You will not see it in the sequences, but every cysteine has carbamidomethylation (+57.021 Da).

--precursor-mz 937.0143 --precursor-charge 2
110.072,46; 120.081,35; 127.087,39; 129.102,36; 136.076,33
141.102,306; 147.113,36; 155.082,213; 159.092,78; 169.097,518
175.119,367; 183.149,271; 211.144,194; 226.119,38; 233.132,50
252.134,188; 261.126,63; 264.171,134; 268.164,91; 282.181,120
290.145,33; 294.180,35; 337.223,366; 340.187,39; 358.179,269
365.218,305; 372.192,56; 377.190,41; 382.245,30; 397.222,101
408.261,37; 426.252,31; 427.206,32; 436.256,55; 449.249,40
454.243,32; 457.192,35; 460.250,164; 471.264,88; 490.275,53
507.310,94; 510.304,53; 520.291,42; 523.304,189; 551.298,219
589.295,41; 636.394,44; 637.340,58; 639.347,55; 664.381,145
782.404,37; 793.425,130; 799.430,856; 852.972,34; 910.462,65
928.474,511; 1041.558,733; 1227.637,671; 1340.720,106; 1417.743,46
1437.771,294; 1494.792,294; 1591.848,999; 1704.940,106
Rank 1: APLPGPLWLEPLEAVDR (99%)
Modified residues: none; Formula: C88H137N21O24; Calculated mass: 1872.0145 Da; Mass error: -0.3 ppm; Matched intensity: 81%; Order taken from the database: A1-P2, P11-L12, A14-V15
Matched peaks: int. PG-CO 127.087; a_2 141.102; int. PG 155.082; immonium W 159.092; b_2 169.097; y_1 175.119; int. PL-CO 183.149; int. PL 211.144; int. PGP 252.134; b_3-H2O 264.171; int. LPG 268.164; b_3 282.181; y_2 290.145; int. LEP 340.187; int. PLPG 365.218; y_3-NH3 372.192; int. PLW 397.222; a_5 408.261; b_5 436.256; int. GPLW 454.243; y_4 460.250; int. PLWL 510.304; int. PGPLW 551.298; y_5 589.295; int. PLWLE 639.347; int. PGPLWL 664.381; y_7-NH3 782.404; y_7 799.430; y_15^2 852.972; y_8-H2O 910.462; y_8 928.474; y_9 1041.558; y_10 1227.637; y_11 1340.720; y_12 1437.771; y_13 1494.792; y_14 1591.848; y_15 1704.940

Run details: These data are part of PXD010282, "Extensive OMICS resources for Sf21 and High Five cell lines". Organisms in this study: Spodoptera frugiperda and Trichoplusia ni. Sample details: strain: Sf21; material: cells; extract: tryptic peptides, high pH reversed-phase prefractionated; method: MaxQuant Andromeda peak list, HCD FTMS. Cleavage enzyme: trypsin. Fragment m/z values are singly charged equivalents where a charge could be assigned, and as recorded otherwise.